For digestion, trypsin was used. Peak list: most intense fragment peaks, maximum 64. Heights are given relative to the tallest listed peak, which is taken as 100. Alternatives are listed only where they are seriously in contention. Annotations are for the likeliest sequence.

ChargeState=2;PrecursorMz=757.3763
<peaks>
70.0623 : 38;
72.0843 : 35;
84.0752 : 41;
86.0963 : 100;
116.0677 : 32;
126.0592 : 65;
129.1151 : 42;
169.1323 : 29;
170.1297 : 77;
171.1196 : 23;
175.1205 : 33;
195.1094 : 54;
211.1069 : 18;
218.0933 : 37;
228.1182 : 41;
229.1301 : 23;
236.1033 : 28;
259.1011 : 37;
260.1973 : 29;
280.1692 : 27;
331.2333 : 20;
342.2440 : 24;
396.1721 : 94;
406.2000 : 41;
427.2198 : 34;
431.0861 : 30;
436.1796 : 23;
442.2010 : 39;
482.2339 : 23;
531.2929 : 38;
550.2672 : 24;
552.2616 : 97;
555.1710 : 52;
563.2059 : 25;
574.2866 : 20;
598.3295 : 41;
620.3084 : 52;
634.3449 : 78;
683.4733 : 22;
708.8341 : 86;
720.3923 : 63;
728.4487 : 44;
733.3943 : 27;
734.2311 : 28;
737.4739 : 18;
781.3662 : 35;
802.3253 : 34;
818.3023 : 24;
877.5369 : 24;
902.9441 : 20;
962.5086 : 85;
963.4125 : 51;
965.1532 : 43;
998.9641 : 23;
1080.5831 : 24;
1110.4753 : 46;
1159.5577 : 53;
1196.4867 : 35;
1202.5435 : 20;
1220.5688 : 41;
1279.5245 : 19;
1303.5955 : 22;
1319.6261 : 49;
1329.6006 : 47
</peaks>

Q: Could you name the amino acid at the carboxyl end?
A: Arginine, written R.

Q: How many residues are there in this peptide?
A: Length: 14 residues.

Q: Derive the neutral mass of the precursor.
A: The value is 1512.738 Da, the product of (m/z − 1.00728) and 2.

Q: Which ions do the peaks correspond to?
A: 175.12 y(1) +R, 620.31 y(6), 733.39 y(7) +I, 962.51 y(9) +TQ, 1220.57 y(11) +EE, 1319.63 y(12) +V, 708.83 y(13)++ +P, 195.11 b(2) +PP, 552.26 b(5) +VEE, 781.37 b(7) +TQ, 1202.54 y(11)-H2O, 70.06 Imm-P, 86.10 Imm-L/I, 129.12 Imm-R

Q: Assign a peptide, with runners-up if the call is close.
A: PPVEETQISEAASR
Confidence in the match: high